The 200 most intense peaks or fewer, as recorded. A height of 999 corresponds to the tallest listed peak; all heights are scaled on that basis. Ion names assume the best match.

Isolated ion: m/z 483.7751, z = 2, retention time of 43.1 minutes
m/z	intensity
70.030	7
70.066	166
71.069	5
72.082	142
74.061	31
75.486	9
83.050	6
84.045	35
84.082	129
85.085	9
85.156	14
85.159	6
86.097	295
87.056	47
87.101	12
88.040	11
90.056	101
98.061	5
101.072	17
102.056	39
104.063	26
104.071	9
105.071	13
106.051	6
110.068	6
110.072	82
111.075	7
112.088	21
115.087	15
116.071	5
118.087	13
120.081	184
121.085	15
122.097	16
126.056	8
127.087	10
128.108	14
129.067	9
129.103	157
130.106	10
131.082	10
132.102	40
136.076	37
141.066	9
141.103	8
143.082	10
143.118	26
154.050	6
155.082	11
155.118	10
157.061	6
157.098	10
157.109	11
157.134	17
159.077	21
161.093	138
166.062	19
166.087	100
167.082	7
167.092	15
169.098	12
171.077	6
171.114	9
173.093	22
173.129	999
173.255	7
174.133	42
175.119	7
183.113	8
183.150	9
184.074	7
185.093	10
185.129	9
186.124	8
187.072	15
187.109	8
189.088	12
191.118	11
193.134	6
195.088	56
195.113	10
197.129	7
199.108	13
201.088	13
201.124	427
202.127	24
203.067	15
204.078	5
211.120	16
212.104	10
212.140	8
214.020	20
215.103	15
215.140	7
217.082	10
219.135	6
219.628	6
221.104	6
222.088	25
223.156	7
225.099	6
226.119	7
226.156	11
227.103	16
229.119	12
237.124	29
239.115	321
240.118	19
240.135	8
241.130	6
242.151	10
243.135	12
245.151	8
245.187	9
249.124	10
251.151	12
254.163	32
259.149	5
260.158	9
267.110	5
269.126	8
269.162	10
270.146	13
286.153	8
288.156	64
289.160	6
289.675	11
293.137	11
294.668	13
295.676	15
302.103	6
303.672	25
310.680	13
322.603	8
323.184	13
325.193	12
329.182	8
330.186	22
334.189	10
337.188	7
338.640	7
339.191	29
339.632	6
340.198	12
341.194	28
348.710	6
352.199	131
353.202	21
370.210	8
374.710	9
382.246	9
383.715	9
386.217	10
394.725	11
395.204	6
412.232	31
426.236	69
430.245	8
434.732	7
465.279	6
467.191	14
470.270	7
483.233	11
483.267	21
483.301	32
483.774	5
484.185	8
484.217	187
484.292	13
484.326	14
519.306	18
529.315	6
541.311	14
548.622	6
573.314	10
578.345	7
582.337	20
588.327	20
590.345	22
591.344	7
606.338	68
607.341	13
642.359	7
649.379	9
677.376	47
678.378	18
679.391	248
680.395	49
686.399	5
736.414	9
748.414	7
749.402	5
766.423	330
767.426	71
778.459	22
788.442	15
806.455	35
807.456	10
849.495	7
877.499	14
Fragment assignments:
90.056  y(1) +A
161.093  y(2) +A
329.182  y(4) +PA
426.236  y(5) +P
582.337  y(6) +R
679.391  y(7) +P
766.423  y(8) +S
383.715  y(8)++
201.124  b(2) +SL
288.156  b(3) +S
541.311  b(5) +PR
806.455  b(8) +PPA
877.499  b(9) +A
143.082  y(2)-H2O
748.414  y(8)-H2O
749.402  y(8)-NH3
374.710  y(8)-H2O++
183.113  b(2)-H2O
270.146  b(3)-H2O
310.680  b(6)-H2O++
788.442  b(8)-H2O
394.725  b(8)-H2O++
430.245  b(9)-H2O++
173.129  a(2)
260.158  a(3)
778.459  a(8)
849.495  a(9)
483.774  p++
141.103  int PA-CO
157.098  int SP-CO
167.082  int SP-H2O
169.098  int PA
185.093  int SP
195.113  int PP
240.135  int PAA
254.163  int PR
323.184  int SPR-H2O
337.188  int PPAA
341.194  int SPR
519.306  int PRPPA
590.345  int PRPPAA
70.066  imm. P
86.097  imm. L/I
112.088  imm. R-NH3
71.069  imm. P isotope
87.101  imm. L/I isotope
174.133  a(2) isotope
202.127  b(2) isotope
289.160  b(3) isotope
591.344  int PRPPAA isotope
680.395  y(7) isotope
767.426  y(8) isotope
807.456  b(8) isotope
Best candidate: SLSPRPPAAA (confidence 99%)
Mods: none
Formula: C42H71N13O13
Monoisotopic mass: 965.5294 Da
From protein: Metal transporter CNNM1 (CNNM1, Q9NRU3)
Protein positions: 30-39

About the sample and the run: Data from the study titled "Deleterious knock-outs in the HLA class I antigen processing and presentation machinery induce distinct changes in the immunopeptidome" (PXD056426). Taxon: Homo sapiens. Recorded for this sample: strain: HAP1; material: cultured cells; extract: HLA class I immunopeptides (W6/32 immunoprecipitation). No enzymatic digestion preceded the measurement of these peptides. Acquisition: HCD on Q Exactive HF.